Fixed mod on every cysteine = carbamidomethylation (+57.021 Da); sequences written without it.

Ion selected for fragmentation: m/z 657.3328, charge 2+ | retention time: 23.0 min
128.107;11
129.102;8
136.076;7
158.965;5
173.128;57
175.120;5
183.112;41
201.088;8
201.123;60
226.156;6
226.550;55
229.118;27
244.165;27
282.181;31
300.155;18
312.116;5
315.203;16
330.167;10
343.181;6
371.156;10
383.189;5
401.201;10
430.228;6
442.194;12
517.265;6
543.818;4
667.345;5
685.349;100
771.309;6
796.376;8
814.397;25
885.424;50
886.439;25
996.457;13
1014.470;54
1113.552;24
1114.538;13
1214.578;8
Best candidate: VTVEAEPASDAPK
Posterior probability: 0.99
Other candidates: nothing close
Precursor error: -0.0 ppm
Backbone bonds with an ion: 10 of 12
Protein match: 40S ribosomal protein S12 (FOMPIDRAFT_1023607, S8FRK0)
Residues: 13-25
Residues whose order the peaks leave open: P7-A8, P12-K13
Interpreted peaks: y1-H2O = 129.10; a2 = 173.13; b2-H2O = 183.11; EA internal = 201.09; b2 = 201.12; y2-H2O = 226.16; VE internal = 229.12; y2 = 244.17; b3-H2O = 282.18; VEA internal = 300.16; y3 = 315.20; TVE internal = 330.17; y7++ = 343.18; PASD internal = 371.16; TVEA internal = 401.20; y4 = 430.23; PASDA internal = 442.19; y5 = 517.27; y7-H2O = 667.35; y7 = 685.35; y8-H2O = 796.38; y8 = 814.40; y9 = 885.42; y10-H2O = 996.46; y10 = 1014.47; y11 = 1113.55; y12 = 1214.58

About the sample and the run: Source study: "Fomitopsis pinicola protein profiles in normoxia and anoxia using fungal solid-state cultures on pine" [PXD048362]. Species sampled: Fomitopsis pinicola. Enzyme used for proteolysis: trypsin. Instrument: Orbitrap Exploris 480.